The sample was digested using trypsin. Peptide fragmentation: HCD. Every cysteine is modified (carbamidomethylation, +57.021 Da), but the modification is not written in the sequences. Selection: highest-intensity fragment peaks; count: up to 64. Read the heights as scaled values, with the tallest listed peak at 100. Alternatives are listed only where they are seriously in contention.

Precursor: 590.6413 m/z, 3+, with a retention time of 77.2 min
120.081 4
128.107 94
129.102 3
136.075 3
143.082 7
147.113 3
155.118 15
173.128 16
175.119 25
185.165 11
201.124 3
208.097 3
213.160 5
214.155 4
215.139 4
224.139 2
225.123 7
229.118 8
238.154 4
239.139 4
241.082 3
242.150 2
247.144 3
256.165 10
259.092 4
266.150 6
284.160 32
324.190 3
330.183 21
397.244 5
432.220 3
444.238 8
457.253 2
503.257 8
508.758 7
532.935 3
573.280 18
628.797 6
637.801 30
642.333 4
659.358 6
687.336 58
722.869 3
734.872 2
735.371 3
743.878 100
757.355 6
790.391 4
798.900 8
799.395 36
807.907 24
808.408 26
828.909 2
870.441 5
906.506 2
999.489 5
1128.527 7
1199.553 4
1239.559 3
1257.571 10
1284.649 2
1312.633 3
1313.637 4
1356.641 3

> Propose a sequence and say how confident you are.
[+42.0106]-IQLVEEELDRAQER, 99%

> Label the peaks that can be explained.
743.878 [y12^2]; 128.107 [a1]; 687.336 [y11^2]; 799.395 [y13-NH3^2]; 284.160 [b2]; 637.801 [y10^2]; 808.408 [y13^2 isotope]; 175.119 [y1]; 807.907 [y13^2]; 330.183 [y5^2]; 573.280 [y9^2]; 185.165 [LV-CO internal]; 1257.571 [y10-NH3]; 256.165 [a2]; 503.257 [y4]; 798.900 [y13-H2O^2]; 229.118 [VE internal]; 444.238 [y7^2]; 508.758 [y8^2]; 1128.527 [y9-NH3]; 266.150 [b2-H2O]; 628.797 [y10-H2O^2]; 757.355 [y6-NH3]; 659.358 [y5]; 397.244 [b3]; 999.489 [y8-NH3]; 870.441 [y7-NH3]; 213.160 [LV internal]; 259.092 [EE internal]; 214.155 [QL-CO internal]; 642.333 [y5-NH3]; 201.124 [VE-CO internal]; 735.371 [y12-NH3^2]; 1356.641 [y11-NH3]; 241.082 [EE-H2O internal]; 432.220 [y3]; 242.150 [QL internal]; 734.872 [y12-H2O^2]

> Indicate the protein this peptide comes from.
Tropomyosin beta chain (TPM2, P07951), residues 92 to 105; it is shared, with other genes numbering 3.

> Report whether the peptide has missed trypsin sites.
n = 1; after R10.